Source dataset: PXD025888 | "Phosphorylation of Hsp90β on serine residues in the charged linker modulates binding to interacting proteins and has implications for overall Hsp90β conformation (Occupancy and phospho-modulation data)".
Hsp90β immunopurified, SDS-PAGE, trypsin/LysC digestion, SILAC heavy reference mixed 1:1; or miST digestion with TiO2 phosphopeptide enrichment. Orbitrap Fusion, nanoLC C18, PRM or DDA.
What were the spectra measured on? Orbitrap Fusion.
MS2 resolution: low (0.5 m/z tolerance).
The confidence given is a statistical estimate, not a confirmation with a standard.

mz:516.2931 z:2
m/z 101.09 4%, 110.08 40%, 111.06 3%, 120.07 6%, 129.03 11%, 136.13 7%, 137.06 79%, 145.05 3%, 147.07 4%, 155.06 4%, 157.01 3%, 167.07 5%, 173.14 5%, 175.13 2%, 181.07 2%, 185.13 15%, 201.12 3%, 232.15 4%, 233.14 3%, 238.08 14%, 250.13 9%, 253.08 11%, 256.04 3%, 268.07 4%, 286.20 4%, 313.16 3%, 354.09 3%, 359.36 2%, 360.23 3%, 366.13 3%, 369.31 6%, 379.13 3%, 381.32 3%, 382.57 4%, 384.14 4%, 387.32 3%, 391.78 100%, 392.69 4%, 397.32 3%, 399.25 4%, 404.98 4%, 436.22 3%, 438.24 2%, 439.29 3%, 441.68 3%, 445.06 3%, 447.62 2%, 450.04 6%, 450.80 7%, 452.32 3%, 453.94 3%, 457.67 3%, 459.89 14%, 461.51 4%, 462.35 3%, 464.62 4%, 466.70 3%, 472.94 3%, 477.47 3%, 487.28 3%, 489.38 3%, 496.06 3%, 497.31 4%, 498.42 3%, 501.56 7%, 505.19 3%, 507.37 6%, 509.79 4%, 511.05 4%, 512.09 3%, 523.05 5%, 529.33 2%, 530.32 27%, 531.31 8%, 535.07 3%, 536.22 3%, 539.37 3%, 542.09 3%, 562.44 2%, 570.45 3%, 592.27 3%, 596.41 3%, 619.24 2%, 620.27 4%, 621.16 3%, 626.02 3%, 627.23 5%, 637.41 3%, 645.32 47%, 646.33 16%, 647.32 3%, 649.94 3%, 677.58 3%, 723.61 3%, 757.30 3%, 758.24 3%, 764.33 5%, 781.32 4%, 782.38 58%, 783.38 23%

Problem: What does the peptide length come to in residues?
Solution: Residue count: 8.

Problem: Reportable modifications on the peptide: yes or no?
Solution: Yes, specifically a heavy SILAC label on K2 and a heavy SILAC label on R8.

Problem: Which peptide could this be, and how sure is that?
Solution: LK(+8.01)HDMLTR(+10.01) (0.99)

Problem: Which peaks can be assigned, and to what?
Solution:
110.08 → imm. H
167.07 → y1-H2O
185.13 → y1
232.15 → b2-H2O
250.13 → b2
286.20 → y2
369.31 → b3-H2O
387.32 → b3
391.78 → y6++
399.25 → y3
459.89 → y7++
530.32 → y4
531.31 → y4 M+1
645.32 → y5
646.33 → y5 M+1
764.33 → y6-H2O
782.38 → y6
783.38 → y6 M+1

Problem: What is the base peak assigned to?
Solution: m/z 391.78 is identified as y6++, representing the last 6 residues (HDMLTR), charge 2+.